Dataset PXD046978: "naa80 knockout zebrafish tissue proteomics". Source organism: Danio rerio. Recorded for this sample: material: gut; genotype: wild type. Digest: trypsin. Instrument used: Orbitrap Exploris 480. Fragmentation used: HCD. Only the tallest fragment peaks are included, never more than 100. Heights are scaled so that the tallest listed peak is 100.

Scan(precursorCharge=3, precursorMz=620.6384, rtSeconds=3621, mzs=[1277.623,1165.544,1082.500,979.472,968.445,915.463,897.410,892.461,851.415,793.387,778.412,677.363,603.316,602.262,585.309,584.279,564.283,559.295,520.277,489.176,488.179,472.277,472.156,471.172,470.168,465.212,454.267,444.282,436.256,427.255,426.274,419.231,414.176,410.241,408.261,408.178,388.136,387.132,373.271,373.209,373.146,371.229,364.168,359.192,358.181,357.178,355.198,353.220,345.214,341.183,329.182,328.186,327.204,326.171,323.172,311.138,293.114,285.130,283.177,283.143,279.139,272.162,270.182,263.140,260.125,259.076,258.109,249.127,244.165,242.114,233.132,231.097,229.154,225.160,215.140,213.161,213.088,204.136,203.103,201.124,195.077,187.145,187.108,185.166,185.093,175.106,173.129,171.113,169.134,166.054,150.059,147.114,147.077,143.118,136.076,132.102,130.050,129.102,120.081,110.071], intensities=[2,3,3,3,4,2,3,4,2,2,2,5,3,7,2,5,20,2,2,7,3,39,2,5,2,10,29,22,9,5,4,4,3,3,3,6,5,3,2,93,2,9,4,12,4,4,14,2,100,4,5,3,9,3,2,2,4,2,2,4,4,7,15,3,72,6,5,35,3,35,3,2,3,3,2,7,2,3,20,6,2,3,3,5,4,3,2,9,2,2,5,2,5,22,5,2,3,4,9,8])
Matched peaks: 110.071 is immonium H; 120.081 is immonium F; 129.102 is y1-H2O; 143.118 is a2; 147.114 is y1; 171.113 is b2; 187.108 is y2-NH3; 204.136 is y2; 272.162 is a3; 364.168 is y3; 465.212 is y4; 564.283 is y5; 584.279 is b5; 677.363 is y6; 778.412 is y7; 892.461 is y8; 897.410 is b8; 968.445 is b9; 1082.500 is b10; 1165.544 is b11-H2O
Sequences that fit: {"AVEFHPTDANTIVTC[+57.0215]GK": "strong"}
Modified residues: carbamidomethylation on C15
Monoisotopic mass: 1858.8883 Da
Precursor error: +2.7 ppm
Matched intensity: 15%
Cleavages seen: 11 of 16
Protein: Echinoderm microtubule-associated protein-like 4 isoform X1 (eml4, A0AC58H3P8)
Taxon: Danio rerio
Precursor neutral mass: 1858.893 Da